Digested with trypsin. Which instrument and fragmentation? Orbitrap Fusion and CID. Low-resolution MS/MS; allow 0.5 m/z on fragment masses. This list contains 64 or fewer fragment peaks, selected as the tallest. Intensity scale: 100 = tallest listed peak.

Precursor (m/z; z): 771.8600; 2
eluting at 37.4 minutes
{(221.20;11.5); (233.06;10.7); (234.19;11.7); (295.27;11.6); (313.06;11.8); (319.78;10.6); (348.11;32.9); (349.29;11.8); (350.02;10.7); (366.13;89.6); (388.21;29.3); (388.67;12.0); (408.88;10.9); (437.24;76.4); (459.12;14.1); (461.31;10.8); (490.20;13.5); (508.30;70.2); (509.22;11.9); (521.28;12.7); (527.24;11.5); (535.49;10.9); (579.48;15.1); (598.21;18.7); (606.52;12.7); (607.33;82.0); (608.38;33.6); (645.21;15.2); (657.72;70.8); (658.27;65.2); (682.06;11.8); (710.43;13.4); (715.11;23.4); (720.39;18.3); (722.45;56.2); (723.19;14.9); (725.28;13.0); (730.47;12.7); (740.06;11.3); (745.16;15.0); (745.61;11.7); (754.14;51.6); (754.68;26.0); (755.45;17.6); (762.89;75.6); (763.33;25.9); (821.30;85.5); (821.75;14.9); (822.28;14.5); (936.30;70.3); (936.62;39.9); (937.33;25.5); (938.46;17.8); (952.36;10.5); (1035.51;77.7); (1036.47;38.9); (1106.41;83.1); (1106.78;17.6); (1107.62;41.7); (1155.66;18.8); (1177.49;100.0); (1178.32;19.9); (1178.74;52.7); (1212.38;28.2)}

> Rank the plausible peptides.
{"DIHAAVDTC[Carbamidomethyl]TAGPSK": "99%"}

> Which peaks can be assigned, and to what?
234.19 y2 | 348.11 b3-18 | 366.13 b3 | 388.21 y4 | 437.24 b4 | 459.12 y5 | 490.20 b5-18 | 508.30 b5 | 509.22 b5+i | 607.33 b6 | 608.38 b6+i | 657.72 y13(2+) | 720.39 y7 | 722.45 b7 | 762.89 prec-18(2+) | 821.30 y8 | 936.30 y9 | 1035.51 y10 | 1036.47 y10+i | 1106.41 y11 | 1155.66 b11 | 1177.49 y12 | 1178.32 y12+i | 1212.38 b12